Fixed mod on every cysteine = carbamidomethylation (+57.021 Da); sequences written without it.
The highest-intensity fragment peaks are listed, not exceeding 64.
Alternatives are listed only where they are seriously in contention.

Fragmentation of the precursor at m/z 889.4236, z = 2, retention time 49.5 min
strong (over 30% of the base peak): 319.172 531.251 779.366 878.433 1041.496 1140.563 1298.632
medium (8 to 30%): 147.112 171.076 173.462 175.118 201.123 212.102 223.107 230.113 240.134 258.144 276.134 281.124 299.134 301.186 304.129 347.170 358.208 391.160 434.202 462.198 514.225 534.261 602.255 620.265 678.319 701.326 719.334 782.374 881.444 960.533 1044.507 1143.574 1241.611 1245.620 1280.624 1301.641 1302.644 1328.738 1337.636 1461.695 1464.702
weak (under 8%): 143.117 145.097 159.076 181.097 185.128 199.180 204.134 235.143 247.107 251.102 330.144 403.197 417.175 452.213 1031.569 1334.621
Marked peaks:
mz,ion
175.12,y1+
319.17,y3+
434.20,y4+
531.25,y5+
678.32,y6+
779.37,y7+
878.43,y8+
1041.50,y9+
1140.56,y10+
1241.61,y11+
1298.63,y12+
1461.70,y13+
230.11,b3+
417.18,y4-NH3+
514.23,y5-NH3+
1280.62,y12-H2O+
212.10,b3-H2O+
299.13,b4-H2O+
462.20,b5-H2O+
620.27,b7-H2O+
719.33,b8-H2O+
159.08,GT internal
201.12,TV internal
223.11,SY-CO internal
240.13,GTV-H2O internal
251.10,SY internal
258.14,GTV internal
Best hit: AGTSYGTVYVTFPDGSR (prob. 99%)
Mass error: +0.4 ppm; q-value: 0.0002; Neutral mass: 1776.833 Da

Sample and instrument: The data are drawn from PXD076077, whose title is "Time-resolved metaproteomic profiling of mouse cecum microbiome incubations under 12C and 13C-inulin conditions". The proteins underwent trypsin digestion. Peptides were fragmented with HCD and the spectra were recorded on Orbitrap Fusion.